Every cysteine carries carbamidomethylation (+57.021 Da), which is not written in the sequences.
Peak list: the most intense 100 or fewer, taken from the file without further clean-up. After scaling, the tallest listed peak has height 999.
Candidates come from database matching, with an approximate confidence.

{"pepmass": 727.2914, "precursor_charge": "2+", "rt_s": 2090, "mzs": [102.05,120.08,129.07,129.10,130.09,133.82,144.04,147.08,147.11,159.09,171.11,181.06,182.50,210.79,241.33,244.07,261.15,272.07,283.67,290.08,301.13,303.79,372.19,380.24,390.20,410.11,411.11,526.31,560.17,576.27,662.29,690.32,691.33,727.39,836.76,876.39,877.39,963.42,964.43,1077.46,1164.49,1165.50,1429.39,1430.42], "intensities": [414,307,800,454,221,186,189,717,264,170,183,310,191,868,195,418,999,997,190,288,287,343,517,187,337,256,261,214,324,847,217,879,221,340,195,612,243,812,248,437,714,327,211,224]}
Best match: ECSNSWNWENK
Probability correct: 99%
Not ruled out: none
Formula: C61H84N18O22S
Precursor error: -3.1 ppm
Intensity explained: 59%
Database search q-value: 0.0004
Order not shown by the fragments: E1-C2
Peak labels:
102.05 a1+
129.10 y1-H2O+
130.09 y1-NH3+
147.11 y1+
159.09 imm(W)
261.15 y2+
272.07 b2-H2O+
290.08 b2+
301.13 int WN
372.19 y3-H2O+
390.20 y3+
560.17 b5-H2O+
576.27 y4+
690.32 y5+
876.39 y6+
877.39 y6+ M+1
963.42 y7+
964.43 y7+ M+1
1077.46 y8+
1164.49 y9+
1165.50 y9+ M+1

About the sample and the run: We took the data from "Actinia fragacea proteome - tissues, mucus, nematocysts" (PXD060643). In terms of species, the sample is from Actinia fragacea. The sample: extract: SDT buffer protein extract, trypsin digest. Proteins were cut into peptides with trypsin. Instrument used: Q Exactive HF. Fragmentation used: HCD.